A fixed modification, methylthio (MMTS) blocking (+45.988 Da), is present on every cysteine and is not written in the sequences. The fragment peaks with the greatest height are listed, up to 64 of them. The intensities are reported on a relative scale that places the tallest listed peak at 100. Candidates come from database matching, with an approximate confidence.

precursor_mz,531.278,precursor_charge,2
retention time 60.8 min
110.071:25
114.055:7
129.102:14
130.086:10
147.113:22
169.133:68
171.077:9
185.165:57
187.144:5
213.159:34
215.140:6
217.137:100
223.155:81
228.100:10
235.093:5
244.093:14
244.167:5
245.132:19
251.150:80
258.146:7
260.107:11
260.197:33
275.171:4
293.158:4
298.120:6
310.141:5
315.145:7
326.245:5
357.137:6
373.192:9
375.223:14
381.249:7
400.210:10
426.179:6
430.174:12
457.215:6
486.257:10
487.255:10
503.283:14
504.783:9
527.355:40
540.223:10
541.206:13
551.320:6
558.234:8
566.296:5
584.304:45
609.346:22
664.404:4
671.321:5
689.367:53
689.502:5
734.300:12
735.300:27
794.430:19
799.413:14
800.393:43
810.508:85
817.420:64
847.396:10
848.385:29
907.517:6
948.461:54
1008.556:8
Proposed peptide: IMQWQDIK - very high
Modified residues: none
Formula: C48H76N12O13S
Share of listed intensity explained: 37%
Cleavages seen: 7 of 7
Precursor neutral mass: 1060.541 Da
Residues the ladder does not order: none
What each peak is: 147.113 (y1); 260.197 (y2); 375.223 (y3); 503.283 (y4); 689.367 (y5); 817.420 (y6); 948.461 (y7); 245.132 (b2); 373.192 (b3); 129.102 (y1-H2O); 130.086 (y1-NH3); 486.257 (y4-NH3); 799.413 (y6-H2O); 800.393 (y6-NH3); 400.210 (y6-H2O^2+); 217.137 (a2); 430.174 (internal WQD); 558.234 (internal QWQD)

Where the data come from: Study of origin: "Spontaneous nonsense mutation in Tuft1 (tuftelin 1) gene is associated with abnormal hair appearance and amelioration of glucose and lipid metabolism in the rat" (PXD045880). Species of origin: Rattus norvegicus. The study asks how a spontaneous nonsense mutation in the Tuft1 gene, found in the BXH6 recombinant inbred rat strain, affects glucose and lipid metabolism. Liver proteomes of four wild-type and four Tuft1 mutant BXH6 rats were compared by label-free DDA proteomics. Recorded for this sample: strain: BXH6 recombinant inbred; material: liver; genotype: Tuft1 nonsense mutant. Proteolysis: trypsin. Setup: Orbitrap Exploris 480, HCD.